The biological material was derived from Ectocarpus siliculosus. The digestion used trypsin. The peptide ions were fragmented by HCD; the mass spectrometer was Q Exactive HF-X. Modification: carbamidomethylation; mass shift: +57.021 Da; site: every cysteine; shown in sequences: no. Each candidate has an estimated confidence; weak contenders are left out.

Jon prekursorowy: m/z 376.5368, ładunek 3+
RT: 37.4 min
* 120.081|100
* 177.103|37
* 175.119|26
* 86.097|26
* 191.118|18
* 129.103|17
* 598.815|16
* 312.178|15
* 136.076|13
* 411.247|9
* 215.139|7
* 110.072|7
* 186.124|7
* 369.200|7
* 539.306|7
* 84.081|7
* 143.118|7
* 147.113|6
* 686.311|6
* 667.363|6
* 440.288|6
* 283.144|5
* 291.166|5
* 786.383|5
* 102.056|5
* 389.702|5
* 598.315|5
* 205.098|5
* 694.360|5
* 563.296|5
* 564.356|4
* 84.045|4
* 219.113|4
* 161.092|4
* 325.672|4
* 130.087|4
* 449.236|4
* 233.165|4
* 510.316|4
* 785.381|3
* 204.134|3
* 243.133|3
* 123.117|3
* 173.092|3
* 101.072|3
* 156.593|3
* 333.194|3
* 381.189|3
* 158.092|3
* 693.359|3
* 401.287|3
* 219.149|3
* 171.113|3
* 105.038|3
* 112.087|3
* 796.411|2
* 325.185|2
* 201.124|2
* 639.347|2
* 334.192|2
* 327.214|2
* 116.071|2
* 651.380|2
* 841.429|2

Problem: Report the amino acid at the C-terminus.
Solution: R, that is, arginine.

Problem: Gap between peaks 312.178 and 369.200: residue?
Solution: The two peaks differ by 57.022; this matches glycine (G), residue mass 57.021.

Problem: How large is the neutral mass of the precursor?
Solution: The neutral mass is 1126.589 Da, from (m/z − 1.00728) × 3.

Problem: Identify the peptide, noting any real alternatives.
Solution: AFLEQGLGHR
Match probability: 99%

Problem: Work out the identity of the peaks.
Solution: 84.045 Imm-E-H2O; 86.097 Imm-L/I; 101.072 Imm-Q; 102.056 Imm-E; 110.072 Imm-H; 112.087 Imm-R-NH3; 120.081 Imm-F; 143.118 int(GL-CO); 156.593 y2++; 158.092 y1-NH3; 171.113 int(GL); 175.119 y1; 191.118 a2; 215.139 int(LE-CO); 219.113 b2; 243.133 int(LE); 312.178 y2; 325.672 y6-NH3++; 369.200 y3; 389.702 y7-H2O++; 539.306 y5; 667.363 y6; 796.411 y7

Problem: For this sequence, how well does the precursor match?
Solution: That is an error of +0.2 ppm, since the calculated m/z is 376.5367.

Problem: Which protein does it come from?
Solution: EF-hand domain-containing protein (Esi_0023_0082, D8LIW6), residues 343 to 352.